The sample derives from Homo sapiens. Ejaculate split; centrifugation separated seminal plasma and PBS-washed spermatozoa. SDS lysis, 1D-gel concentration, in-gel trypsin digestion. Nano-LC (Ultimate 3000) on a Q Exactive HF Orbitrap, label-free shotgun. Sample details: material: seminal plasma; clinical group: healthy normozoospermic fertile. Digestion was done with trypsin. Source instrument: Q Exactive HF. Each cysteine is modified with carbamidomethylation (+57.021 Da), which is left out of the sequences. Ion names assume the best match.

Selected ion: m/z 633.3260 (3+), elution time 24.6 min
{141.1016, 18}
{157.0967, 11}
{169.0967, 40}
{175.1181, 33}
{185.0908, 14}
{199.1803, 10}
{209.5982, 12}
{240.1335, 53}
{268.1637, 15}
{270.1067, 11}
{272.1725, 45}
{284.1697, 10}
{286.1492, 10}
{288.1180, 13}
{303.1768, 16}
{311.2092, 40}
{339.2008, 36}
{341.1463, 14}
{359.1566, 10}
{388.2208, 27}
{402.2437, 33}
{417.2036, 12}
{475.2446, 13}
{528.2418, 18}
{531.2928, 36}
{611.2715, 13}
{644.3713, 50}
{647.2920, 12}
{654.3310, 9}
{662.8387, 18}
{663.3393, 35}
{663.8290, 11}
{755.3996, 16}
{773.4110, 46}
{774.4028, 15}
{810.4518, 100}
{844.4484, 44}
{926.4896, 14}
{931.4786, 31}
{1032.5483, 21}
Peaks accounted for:
mz,ion
175.1181,y1
303.1768,y2
402.2437,y3
531.2928,y4
644.3713,y5
773.4110,y6
844.4484,y7
931.4786,y8
169.0967,b2
240.1335,b3
339.2008,b4
286.1492,y2-NH3
755.3996,y6-H2O
663.3393,b8-H2O
141.1016,a2
311.2092,a4
157.0967,internal-PS-CO
185.0908,internal-PS
268.1637,internal-PAV
270.1067,internal-SAE-H2O
288.1180,internal-SAE
528.2418,internal-PSGTGQ
Candidate peptides: {"APAVPSGTGQTSAELEVQR": "99%"}
Modified residues: none; Monoisotopic mass: 1896.9541 Da; Precursor error: +1.1 ppm; Intensity explained: 63%; Bond coverage: 11 of 18; Precursor neutral mass: 1896.956 Da